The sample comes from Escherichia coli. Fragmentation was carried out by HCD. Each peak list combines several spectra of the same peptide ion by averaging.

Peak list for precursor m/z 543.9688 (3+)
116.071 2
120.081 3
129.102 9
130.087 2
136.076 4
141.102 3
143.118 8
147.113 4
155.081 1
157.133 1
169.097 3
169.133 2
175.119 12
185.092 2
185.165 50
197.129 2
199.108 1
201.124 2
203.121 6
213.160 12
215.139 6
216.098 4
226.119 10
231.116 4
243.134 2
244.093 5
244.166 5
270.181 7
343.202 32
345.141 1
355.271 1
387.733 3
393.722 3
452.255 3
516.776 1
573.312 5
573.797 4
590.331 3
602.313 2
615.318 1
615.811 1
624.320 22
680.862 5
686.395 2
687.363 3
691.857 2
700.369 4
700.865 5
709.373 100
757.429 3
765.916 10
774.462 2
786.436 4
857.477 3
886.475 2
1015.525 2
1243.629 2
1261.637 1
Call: VIGITNEEAISTARR (confidence 0.99)
Monoisotopic mass: 1628.8846 Da | Explained intensity: 69%
Peak assignments:
709.373  y13(2+)
185.165  a2
624.320  y11(2+)
175.119  y1
213.160  b2
765.916  y14(2+)
270.181  b3
215.139  internal-IT
700.865  y13-17(2+)
680.862  y12(2+)
244.093  internal-NE
573.312  y5-17
700.369  y13-18(2+)
573.797  y10(2+)
216.098  internal-TN
452.255  y8(2+)
757.429  y7-17
387.733  y7(2+)
590.331  y5
1015.525  y9-17
201.124  internal-IS
197.129  internal-IT-18
686.395  y6-17
886.475  y8-17
774.462  y7
516.776  y9(2+)
615.811  y11-17(2+)
615.318  y11-18(2+)
345.141  internal-TNE